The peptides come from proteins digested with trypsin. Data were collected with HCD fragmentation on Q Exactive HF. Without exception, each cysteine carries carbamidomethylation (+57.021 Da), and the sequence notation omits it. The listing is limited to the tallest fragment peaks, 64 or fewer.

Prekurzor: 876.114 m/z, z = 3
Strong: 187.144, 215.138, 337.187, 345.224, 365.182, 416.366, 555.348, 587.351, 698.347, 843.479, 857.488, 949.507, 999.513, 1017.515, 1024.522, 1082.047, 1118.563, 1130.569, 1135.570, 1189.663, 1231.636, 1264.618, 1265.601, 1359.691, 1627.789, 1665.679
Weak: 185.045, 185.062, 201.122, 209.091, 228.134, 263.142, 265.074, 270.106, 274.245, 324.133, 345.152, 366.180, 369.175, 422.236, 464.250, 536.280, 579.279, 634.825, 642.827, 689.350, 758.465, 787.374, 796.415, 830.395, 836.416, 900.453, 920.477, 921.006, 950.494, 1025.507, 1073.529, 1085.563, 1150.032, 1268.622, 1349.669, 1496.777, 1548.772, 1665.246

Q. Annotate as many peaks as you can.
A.
1118.563 → y10
337.187 → a4
365.182 → b4
187.144 → int(LT-CO)
1231.636 → y11
1017.515 → y9
1130.569 → b11
698.347 → b13²⁺
1359.691 → y12
1082.047 → y19²⁺
857.488 → y8
1627.789 → y14
345.224 → y3
215.138 → int(LT)
587.351 → y5
999.513 → b10
1024.522 → y18²⁺
1496.777 → y13
209.091 → b2
464.250 → b5
1073.529 → y19-NH3²⁺
900.453 → b9
796.415 → b15-H2O²⁺
787.374 → b8
579.279 → b6
689.350 → b13-H2O²⁺
920.477 → y16²⁺

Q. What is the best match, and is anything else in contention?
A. [Gln->pyro-Glu]-QPGVVDAHLVMHQLTCNGVLEGIR - 99%

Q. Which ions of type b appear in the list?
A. b2, b4, b5, b6, b8, b9, b10, b11 and b13.

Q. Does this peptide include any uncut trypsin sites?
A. Missed cleavages: none.

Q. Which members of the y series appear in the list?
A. y3, y5, y8, y9, y10, y11, y12, y13, y14, y16, y18 and y19.

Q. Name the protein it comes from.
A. Myosin heavy chain, muscle (Mhc, P05661), residues 681 to 704 (shared; other genes: 2).